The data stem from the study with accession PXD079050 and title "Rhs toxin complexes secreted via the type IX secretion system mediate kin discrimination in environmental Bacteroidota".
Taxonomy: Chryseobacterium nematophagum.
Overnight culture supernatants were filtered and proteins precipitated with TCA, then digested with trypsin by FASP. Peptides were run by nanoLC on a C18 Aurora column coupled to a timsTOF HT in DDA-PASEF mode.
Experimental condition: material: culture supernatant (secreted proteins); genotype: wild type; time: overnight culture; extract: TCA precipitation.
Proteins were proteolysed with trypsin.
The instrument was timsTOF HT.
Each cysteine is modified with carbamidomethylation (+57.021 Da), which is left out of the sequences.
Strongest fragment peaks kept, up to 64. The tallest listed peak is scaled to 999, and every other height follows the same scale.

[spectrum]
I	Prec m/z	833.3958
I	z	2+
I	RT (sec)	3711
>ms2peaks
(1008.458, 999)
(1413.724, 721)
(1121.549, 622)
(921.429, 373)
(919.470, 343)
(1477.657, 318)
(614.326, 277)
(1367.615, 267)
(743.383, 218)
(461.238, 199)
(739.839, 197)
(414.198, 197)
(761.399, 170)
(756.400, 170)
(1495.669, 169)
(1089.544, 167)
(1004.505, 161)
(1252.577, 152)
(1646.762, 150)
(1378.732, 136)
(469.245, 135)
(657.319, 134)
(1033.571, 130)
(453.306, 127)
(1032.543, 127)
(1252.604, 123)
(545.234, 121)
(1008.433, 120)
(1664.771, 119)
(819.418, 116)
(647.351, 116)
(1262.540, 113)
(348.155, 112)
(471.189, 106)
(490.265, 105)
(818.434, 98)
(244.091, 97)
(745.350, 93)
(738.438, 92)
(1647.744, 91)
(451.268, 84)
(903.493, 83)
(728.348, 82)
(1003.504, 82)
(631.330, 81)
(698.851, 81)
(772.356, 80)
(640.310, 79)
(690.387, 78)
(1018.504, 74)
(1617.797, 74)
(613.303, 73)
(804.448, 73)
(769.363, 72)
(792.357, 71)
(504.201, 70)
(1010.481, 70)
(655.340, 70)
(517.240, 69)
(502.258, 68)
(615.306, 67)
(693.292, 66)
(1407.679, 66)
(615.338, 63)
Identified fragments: int QD at 244.091; b4 at 414.198; y3 at 451.268; a5 at 517.240; b5 at 545.234; y4 at 614.326; b6-H2O at 640.310; y11-NH3++ at 739.839; b7 at 745.350; y5 at 761.399; y6 at 921.429; y7 at 1008.458; y8 at 1121.549; y9 at 1252.577; y10 at 1367.615; y11-H2O at 1477.657; y11 at 1495.669
Leading candidate: GIQDMLSCFYYLR (almost certain, 99%)
Molecular formula: C75H112N18O21S2
Calculated mass: 1664.7691 Da
Error: +4.8 ppm
Intensity explained: 43%
Bond coverage: 9 of 12
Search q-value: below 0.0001
Residues the ladder does not order: G1-I2, Y11-R13